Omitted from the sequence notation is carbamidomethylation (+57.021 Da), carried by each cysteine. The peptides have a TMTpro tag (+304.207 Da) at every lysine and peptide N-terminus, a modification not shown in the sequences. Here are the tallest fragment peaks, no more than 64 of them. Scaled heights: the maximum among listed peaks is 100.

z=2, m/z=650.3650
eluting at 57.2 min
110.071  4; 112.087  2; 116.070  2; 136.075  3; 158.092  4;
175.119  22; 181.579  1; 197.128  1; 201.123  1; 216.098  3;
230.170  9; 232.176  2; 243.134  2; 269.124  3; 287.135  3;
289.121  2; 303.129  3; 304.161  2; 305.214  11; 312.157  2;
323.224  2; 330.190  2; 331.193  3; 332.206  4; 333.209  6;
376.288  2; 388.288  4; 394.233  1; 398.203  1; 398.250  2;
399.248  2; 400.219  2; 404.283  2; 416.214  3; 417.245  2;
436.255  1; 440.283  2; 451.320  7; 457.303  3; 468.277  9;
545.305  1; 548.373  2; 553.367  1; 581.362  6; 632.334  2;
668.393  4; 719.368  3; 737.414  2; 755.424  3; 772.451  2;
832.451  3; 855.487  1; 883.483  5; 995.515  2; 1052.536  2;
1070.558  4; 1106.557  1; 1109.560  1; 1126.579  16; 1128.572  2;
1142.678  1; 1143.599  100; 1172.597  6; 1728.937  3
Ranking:
- YISSQIER [99%]
Precursor error: -0.0 ppm
Explained intensity: 32%
Source protein: U5 small nuclear ribonucleoprotein 200 kDa helicase (Snrnp200, Q6P4T2)
Residues: 1476-1483
Precursor neutral mass: 1298.715 Da
Peaks accounted for:
175.119,y1+ +R
304.161,y2+ +E
417.245,y3+ +I
545.305,y4+ +Q
632.334,y5+ +S
719.368,y6+ +S
832.451,y7+ +I
468.277,b1+ +Y
581.362,b2+ +I
668.393,b3+ +S
755.424,b4+ +S
883.483,b5+ +Q
158.092,y1-NH3+
287.135,y2-NH3+
400.219,y3-NH3+
737.414,b4-H2O+
440.283,a1+
553.367,a2+
855.487,a5+
303.129,int SSQ
416.214,int ISSQ
112.087,immonium R-NH3
136.075,immonium Y
305.214,intact tag

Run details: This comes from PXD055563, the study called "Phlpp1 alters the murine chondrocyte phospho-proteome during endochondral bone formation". The sample under study is from Mus musculus. Proteolysis was carried out with trypsin. Mass spectrometer used: Orbitrap Fusion Lumos.